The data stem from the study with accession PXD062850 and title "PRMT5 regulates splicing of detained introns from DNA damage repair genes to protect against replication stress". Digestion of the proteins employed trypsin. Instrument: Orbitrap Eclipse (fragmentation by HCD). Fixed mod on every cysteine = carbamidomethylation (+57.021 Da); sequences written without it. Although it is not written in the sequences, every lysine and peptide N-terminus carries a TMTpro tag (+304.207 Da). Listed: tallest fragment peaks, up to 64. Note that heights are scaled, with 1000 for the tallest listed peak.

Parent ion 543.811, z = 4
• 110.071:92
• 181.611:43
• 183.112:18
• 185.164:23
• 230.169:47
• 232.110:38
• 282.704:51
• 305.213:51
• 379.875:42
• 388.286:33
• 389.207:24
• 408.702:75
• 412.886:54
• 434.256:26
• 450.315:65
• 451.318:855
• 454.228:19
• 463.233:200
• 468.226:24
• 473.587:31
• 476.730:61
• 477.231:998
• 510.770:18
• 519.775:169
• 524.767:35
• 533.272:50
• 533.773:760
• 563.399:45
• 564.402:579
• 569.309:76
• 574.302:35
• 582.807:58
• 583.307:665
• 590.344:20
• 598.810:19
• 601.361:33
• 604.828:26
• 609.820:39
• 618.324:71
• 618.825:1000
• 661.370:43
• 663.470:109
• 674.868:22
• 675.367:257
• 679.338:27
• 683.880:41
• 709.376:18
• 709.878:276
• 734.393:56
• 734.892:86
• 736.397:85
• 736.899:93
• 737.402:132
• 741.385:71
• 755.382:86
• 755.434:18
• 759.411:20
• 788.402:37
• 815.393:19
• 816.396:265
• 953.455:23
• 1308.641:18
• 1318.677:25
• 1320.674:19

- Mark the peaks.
  - 451.32: y1 +K
- 564.40: y2 +L
- 282.70: y2²⁺
- 663.47: y3 +V
- 434.26: b1 +E
- 679.34: b4 +MGG
- 816.40: b5 +H
- 408.70: b5²⁺
- 953.46: b6 +H
- 477.23: b6²⁺
- 533.77: b7²⁺ +I
- 583.31: b8²⁺ +V
- 389.21: b8³⁺
- 618.83: b9²⁺ +A
- 412.89: b9³⁺
- 675.37: b10²⁺ +L
- 755.38: b11²⁺ +C
- 468.23: b6-H2O²⁺
- 524.77: b7-H2O²⁺
- 574.30: b8-H2O²⁺
- 609.82: b9-H2O²⁺
- 788.40: a5
- 110.07: Imm-H
- 305.21: cleaved tag

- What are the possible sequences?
  EMGGHHIVALCVLK (near certain)

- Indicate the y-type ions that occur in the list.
  y1, y2 and y3.